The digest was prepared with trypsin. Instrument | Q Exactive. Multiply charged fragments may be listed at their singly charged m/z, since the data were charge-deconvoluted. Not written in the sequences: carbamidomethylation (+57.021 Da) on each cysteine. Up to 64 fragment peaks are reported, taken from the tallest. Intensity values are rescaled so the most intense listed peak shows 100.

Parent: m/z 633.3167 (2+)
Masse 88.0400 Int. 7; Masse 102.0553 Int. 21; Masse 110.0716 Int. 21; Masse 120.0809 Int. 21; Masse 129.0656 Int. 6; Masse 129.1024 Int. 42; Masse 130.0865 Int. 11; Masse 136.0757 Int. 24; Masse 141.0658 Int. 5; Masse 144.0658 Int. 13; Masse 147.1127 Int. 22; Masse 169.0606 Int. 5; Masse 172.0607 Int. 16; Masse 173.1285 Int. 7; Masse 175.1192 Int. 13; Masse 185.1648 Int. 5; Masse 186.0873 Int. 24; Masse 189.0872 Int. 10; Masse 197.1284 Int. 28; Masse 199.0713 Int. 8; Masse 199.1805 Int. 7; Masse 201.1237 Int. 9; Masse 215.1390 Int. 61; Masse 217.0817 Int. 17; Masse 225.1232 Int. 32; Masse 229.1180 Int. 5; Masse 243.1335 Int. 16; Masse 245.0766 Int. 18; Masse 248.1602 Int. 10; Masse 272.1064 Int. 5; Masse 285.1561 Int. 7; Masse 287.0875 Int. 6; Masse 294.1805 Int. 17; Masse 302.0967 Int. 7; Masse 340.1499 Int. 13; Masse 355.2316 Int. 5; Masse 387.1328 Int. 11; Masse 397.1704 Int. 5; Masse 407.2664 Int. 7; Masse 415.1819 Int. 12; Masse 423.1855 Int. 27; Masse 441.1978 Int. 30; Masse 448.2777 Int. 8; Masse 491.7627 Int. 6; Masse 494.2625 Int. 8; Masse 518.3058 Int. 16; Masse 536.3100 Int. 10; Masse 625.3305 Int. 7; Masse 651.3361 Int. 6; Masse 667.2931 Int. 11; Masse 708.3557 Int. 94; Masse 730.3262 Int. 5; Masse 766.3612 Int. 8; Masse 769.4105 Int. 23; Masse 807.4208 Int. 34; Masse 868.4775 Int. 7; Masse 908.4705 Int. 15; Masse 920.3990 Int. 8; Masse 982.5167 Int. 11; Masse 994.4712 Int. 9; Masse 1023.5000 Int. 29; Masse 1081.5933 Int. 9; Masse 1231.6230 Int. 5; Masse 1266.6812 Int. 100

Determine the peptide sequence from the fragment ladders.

Precursor m/z = 633.3167, charge = 2+, neutral mass = 1264.619 Da.

y ladder from the C-terminus, baseline water + proton = 19.018:
y1 147.1127: +128.0949 = K
y2 294.1805: +147.0678 = F
y3 407.2664: +113.0859 = L/I
y4 536.3100: +129.0436 = E
y5 651.3361: +115.0261 = D
y6 708.3557: +57.0196 = G
y7 807.4208: +99.0651 = V
y8 908.4705: +101.0497 = T
y9 1023.5000: +115.0295 = D
From the end of the y ladder to the whole peptide (MH+): 242.13 = tentatively E + L/I, or K + N, order unknown

b series read N-terminus first; origin at a proton (1.007):
b2 243.1335: +242.1262 = tentatively E + L/I, or K + N, order unknown
b? 730.3262: +487.1927 = residues left unassigned

From these steps alone: (242.1262 Da)DTVGDELFK. L = Leu or Ile.

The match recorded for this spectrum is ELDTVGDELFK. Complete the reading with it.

242.1262 = EL (calculated 242.127)
The peptide's calculated mass is 1264.619 Da.

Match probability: 0.99
Peak labels: y1 at 147.11, y2 at 294.18, y3 at 407.27, y4 at 536.31, y5 at 651.34, y6 at 708.36, y7 at 807.42, y8 at 908.47, y9 at 1023.50, b2 at 243.13, b7 at 730.33, y1-H2O at 129.10, y1-NH3 at 130.09, b2-H2O at 225.12, b3-H2O at 340.15, b4-H2O at 441.20, a1 at 102.06, a2 at 215.14, int. TV-CO at 173.13, int. DT-CO at 189.09, int. DT-H2O at 199.07, int. TV at 201.12, int. DT at 217.08, int. LD at 229.12, int. DE at 245.08, int. GDE at 302.10, int. GDEL at 415.18, D immonium at 88.04, F immonium at 120.08